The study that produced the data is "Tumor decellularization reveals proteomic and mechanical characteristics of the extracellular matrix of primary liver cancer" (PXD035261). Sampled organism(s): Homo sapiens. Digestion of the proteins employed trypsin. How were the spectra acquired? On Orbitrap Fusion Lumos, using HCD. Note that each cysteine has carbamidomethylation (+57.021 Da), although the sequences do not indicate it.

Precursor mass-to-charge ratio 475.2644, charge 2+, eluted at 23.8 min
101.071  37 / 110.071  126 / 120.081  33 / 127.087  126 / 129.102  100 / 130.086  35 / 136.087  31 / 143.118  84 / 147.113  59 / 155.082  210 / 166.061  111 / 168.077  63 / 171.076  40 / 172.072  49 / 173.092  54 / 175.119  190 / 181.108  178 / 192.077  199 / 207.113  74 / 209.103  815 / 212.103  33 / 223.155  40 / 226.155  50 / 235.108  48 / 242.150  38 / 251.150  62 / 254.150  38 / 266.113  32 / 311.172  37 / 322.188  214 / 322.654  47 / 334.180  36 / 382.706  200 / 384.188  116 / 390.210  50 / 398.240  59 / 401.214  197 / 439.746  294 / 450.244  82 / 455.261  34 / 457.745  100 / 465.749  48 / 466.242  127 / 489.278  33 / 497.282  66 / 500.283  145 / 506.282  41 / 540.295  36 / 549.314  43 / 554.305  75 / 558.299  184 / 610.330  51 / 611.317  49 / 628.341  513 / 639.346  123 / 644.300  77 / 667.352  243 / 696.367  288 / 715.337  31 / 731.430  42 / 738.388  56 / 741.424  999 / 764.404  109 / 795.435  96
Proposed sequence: AHLQVPER
Reliability: almost certain, 99%
Error: +0.1 ppm; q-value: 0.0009; Protein match: Basement membrane-specific heparan sulfate proteoglycan core protein (HSPG2, P98160); Taxon: Homo sapiens; Cleavage: one end was not made by the enzyme; Order not fixed by the main ion series: P6-E7
Annotated peaks: y_6 = 741.424; b_2 = 209.103; y_5 = 628.341; y_7 2+ = 439.746; b_3 = 322.188; y_3 = 401.214; y_1 = 175.119; a_2 = 181.108; y_4 = 500.283; immonium H = 110.071; y_3-NH3 = 384.188; b_4 = 450.244; int HL = 251.150; y_5-H2O = 610.330; y_5-NH3 = 611.317; b_5 = 549.314; int HL-CO = 223.155; int LQ = 242.150; immonium Q = 101.071